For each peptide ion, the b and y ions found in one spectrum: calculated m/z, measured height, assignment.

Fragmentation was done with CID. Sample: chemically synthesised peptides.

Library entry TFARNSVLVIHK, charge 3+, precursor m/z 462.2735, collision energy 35
147.113 20 y1
249.123 150 b2
284.172 40 y2
305.208 220 y5 2+
339.172 110 b6 2+
354.742 40 y6 2+
388.706 220 b7 2+
397.256 260 y3
398.258 60 y7 2+
445.248 140 b8 2+
455.279 30 y8 2+
476.262 40 b4
494.782 30 b9 2+
496.324 420 y4
533.330 40 y9 2+
551.324 40 b10 2+
568.849 889 y10 2+
590.305 70 b5
609.408 999 y5
619.854 220 b11 2+
642.383 130 y11 2+
677.337 200 b6
708.477 40 y6
776.405 240 b7
889.489 50 b8
1101.641 20 b10

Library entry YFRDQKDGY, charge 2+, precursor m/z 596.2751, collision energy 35
182.081 50 y1
239.103 80 y2
311.139 40 b2
354.130 60 y3
355.666 50 b5 2+
419.714 120 b6 2+
441.209 50 y7 2+
467.240 110 b3
477.227 999 b7 2+
482.225 130 y4
505.738 330 b8 2+
514.743 490 y8 2+
582.267 759 b4
610.283 170 y5
710.326 220 b5
725.310 60 y6
838.421 490 b6
881.411 110 y7
953.448 120 b7
1010.469 30 b8
1028.480 40 y8

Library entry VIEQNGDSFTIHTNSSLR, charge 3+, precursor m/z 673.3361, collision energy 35
213.160 60 b2
288.203 10 y2
342.202 30 b3
375.235 20 y3
407.712 30 y7 2+
462.267 10 y4
470.261 40 b4
514.778 80 y9 2+
576.310 10 y5
584.304 50 b5
588.312 60 y10 2+
631.828 160 y11 2+
641.325 70 b6
689.341 50 y12 2+
717.852 200 y13 2+
756.352 20 b7
774.874 330 y14 2+
814.417 30 y7
822.387 30 b15 2+
838.903 270 y15 2+
865.903 10 b16 2+
903.424 999 y16 2+
922.445 140 b17 2+
927.501 20 y8
959.966 50 y17 2+

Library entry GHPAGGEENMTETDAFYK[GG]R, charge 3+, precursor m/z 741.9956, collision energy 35
303.635 10 b7 2+
363.178 40 b4
364.198 10 y4 2+
368.156 20 b8 2+
399.716 40 y5 2+
417.257 70 y2
420.199 20 b5
425.178 30 b9 2+
457.230 30 y6 2+
477.220 20 b6
490.698 40 b10 2+
507.754 50 y7 2+
541.222 90 b11 2+
572.275 60 y8 2+
580.320 260 y3
605.743 30 b12 2+
606.263 60 b7
622.799 90 y9 2+
656.267 130 b13 2+
688.319 70 y10 2+
713.781 270 b14 2+
727.389 150 y4
735.306 30 b8
749.299 20 b15 2+
798.426 170 y5
809.862 30 y12 2+
822.833 110 b16 2+
849.349 40 b9
874.383 40 y13 2+
902.894 20 y14 2+
904.365 50 b17 2+
913.453 150 y6
931.405 60 y15 2+
966.923 50 y16 2+
980.389 90 b10
1014.500 100 y7
1015.450 999 y17 2+
1025.434 140 b18 2+
1081.437 60 b11
1083.979 10 y18 2+
1143.543 50 y8
1210.479 30 b12
1244.591 40 y9
1426.554 20 b14